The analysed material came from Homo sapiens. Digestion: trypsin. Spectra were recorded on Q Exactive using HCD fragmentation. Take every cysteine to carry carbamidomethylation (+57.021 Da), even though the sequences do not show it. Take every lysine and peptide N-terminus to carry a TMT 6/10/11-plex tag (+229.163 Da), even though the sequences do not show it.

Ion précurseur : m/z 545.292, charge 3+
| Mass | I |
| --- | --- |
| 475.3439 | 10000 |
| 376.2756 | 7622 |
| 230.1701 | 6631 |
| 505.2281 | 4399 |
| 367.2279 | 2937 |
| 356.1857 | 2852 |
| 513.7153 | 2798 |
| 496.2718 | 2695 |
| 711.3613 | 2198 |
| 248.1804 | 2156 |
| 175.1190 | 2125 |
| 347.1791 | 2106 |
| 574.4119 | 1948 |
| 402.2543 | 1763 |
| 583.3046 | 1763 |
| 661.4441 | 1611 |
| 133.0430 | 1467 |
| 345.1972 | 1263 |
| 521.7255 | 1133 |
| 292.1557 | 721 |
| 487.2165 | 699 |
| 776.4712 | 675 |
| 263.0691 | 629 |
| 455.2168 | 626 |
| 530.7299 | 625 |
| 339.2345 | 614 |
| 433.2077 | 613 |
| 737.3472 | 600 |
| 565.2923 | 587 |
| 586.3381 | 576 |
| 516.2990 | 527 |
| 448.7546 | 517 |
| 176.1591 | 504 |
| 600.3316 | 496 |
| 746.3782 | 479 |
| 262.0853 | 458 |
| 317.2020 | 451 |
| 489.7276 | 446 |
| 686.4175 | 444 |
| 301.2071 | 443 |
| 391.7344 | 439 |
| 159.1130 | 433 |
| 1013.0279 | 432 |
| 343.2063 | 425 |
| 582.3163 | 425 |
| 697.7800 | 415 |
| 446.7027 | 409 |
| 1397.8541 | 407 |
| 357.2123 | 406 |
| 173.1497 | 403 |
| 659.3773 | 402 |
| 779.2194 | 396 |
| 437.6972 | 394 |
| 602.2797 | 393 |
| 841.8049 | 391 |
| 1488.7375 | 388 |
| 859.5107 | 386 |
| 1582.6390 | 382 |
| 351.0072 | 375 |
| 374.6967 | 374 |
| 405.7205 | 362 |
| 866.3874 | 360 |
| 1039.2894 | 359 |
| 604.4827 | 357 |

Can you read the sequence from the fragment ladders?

Precursor m/z 545.292, charge 3+, neutral mass 1632.854 Da.

Beginning at water plus a proton (19.018), read the y ions from the C-terminus:
y1 376.2756: +357.2578 = K(+229.16)
y2 475.3439: +99.0683 = V
y3 574.4119: +99.0680 = V
y4 661.4441: +87.0322 = S
y5 776.4712: +115.0271 = D
MH+ exceeds the last y ion by 857.39, corresponding to unidentified residues

b series | from N-terminus | start H+ (1.007):
b1 367.2279: +366.2206 = H with the terminal +229.16
b2 496.2718: +129.0439 = E
b3 583.3046: +87.0328 = S
b4 711.3613: +128.0567 = Q

The complement of y 776.4712 lies 147.04 from b 711.3613: M(+15.99)

The matched peptide is HESQM[Oxidation]DSVVK, calculated mass 1632.855 Da.

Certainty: firm, 99%
Fragment annotation:
ion	m/z
y1	376.2756
y2	475.3439
y3	574.4119
y4	661.4441
y5	776.4712
b1	367.2279
b2	496.2718
b3	583.3046
b3^2	292.1557
b4	711.3613
b4^2	356.1857
b6^2	487.2165
b7^2	530.7299
y6-CH4SO	859.5107
b3-H2O	565.2923
b4-H2O^2	347.1791
b7-H2O^2	521.7255
a1	339.2345
internal M[Oxidation]D	263.0691
whole tag	230.1701